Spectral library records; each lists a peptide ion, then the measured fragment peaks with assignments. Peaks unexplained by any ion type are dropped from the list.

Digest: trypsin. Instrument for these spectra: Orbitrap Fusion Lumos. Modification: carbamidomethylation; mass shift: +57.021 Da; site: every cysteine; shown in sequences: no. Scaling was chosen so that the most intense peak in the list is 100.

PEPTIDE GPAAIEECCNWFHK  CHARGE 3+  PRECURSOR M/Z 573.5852
127.087		100 "a2+"
1309.508		82 "y9+"
155.081		76 "b2+"
1180.463		69 "y8+"
1051.422		67 "y7+"
226.119		49 "b3+"
284.172		46 "y2+"
1291.496		45 "y9-H2O+"
169.097		45 "internal-PA"
891.392		38 "y6+"
141.102		37 "internal-PA-CO"
1422.592		35 "y10+"
431.240		30 "y3+"
1162.453		26 "y8-H2O+"
297.156		24 "b4+"
617.319		23 "y4+"
1493.625		23 "y11+"
731.363		22 "y5+"
269.161		21 "a4+"
1564.669		21 "y12+"
147.113		20 "y1+"
215.139		18 "internal-IE-CO"
243.134		18 "internal-IE"
266.161		18 "y2-H2O+"
133.043		18 "Imm-C(cam)"
Confidence in the match: near certain